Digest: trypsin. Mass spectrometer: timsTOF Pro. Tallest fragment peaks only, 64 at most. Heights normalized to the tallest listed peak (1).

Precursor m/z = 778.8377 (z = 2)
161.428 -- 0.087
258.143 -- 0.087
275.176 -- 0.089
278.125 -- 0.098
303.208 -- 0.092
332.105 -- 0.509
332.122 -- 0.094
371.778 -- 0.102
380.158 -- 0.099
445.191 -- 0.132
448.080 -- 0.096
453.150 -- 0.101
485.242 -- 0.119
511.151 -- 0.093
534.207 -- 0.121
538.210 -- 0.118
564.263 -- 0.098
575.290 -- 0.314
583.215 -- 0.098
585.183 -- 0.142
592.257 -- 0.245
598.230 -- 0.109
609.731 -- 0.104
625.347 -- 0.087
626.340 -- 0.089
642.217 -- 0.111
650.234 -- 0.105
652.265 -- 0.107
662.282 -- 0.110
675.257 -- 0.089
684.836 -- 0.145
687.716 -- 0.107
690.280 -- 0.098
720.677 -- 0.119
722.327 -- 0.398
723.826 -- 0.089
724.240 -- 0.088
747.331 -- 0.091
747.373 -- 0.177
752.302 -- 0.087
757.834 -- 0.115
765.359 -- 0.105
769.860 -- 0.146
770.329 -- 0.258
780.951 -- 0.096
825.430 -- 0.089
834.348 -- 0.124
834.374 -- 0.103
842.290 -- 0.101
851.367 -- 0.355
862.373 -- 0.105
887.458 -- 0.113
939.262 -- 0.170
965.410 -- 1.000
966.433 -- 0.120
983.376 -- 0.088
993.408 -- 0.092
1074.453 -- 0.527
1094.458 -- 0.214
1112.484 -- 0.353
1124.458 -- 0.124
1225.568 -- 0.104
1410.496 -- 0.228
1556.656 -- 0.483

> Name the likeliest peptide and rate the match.
SEDLFNEM[Oxidation]NWQK
Confidence in the match: almost certain

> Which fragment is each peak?
- y4, 575.290
- y5, 722.327
- y6, 851.367
- y7, 965.410
- y8, 1112.484
- y9, 1225.568
- b3, 332.105
- b4, 445.191
- b5, 592.257
- y2-17, 258.143
- y6-17, 834.348
- y8-18, 1094.458
- y10-17^2+, 662.282
- a5, 564.263
- p-17^2+, 770.329
- p, 1556.656

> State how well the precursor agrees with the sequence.
Against the calculated m/z of 778.8379, the error is -0.3 ppm.

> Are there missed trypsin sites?
No.

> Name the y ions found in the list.
y4, y5, y6, y7, y8 and y9.

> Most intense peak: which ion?
The ion observed at m/z 965.410 is y7. It represents the last 7 residues (NEMNWQK), charge 1+.